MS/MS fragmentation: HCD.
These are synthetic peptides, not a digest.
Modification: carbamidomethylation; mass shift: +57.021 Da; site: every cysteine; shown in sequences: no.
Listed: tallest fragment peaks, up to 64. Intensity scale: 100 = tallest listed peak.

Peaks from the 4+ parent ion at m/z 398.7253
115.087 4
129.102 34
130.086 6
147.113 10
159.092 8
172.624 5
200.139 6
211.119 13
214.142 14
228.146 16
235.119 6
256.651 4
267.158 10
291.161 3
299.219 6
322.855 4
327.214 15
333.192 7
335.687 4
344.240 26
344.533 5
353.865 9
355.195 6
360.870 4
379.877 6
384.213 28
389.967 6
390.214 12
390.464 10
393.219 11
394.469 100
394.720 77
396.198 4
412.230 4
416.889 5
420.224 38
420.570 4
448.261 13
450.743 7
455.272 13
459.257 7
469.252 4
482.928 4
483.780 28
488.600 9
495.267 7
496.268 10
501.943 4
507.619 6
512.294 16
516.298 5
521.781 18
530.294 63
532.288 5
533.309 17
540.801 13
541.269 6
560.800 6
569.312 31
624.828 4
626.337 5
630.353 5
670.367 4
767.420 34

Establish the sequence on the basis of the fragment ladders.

The precursor, m/z 398.7253 with charge state 4+, has neutral mass 1590.872 Da.

y series, read from the C-terminus, starting from water plus a proton (19.018):
y1 147.113: +128.095 = K
y2 333.192: +186.079 = W
y3 420.224: +87.032 = S
y4 533.309: +113.085 = L/I
y5 670.367: +137.058 = H
y6 767.420: +97.053 = P
Subtract the last y ion from the whole peptide (MH+): 824.46 = an unread stretch

b-ion ladder, read starting at the N-terminus, from a single proton (1.007):
b2 228.146: +227.139 = a gap (could be A + R, or L/I + N, or Q + V, in either order)
b3 327.214: +99.068 = V
b4 455.272: +128.058 = Q
b5 512.294: +57.022 = G
b6 626.337: +114.043 = N

The complement of y 767.420 lies 199.13 from b 626.337: a gap (could be A + K, in either order)

Putting the steps together: {227.139}VQGN{199.13}PHLSWK. This is not a full sequence. L stands for leucine or isoleucine, which have the same mass.

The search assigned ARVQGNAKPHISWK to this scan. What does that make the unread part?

227.139: AR, 227.138 by calculation
199.13: AK, 199.132 by calculation
Calculated mass 1590.874 Da; observed 1590.872 Da.

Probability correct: 99%
Fragment assignments: [(394.47, "precursor-NH3^4"), (394.72, "precursor-NH3^4+i"), (530.29, "b10^2"), (420.22, "y3"), (767.42, "y6"), (129.10, "y1-H2O"), (569.31, "y10^2"), (483.78, "y8^2"), (384.21, "y6^2"), (521.78, "b10-NH3^2"), (533.31, "y4"), (512.29, "b5"), (228.15, "b2"), (327.21, "b3"), (448.26, "y7^2"), (455.27, "b4"), (211.12, "b2-NH3"), (540.80, "y9^2"), (147.11, "y1"), (267.16, "y4^2"), (353.87, "b10^3"), (159.09, "imm. W"), (333.19, "y2"), (495.27, "b5-NH3"), (560.80, "y10-NH3^2"), (200.14, "internal AK"), (130.09, "y1-NH3"), (379.88, "y10^3"), (299.22, "a3"), (507.62, "y13^3"), (235.12, "internal PH"), (626.34, "b6"), (630.35, "b12^2"), (532.29, "y9-NH3^2"), (335.69, "y5^2"), (360.87, "y9^3"), (670.37, "y5"), (420.57, "b12^3"), (624.83, "y11-NH3^2"), (322.86, "y8^3"), (256.65, "b5^2")]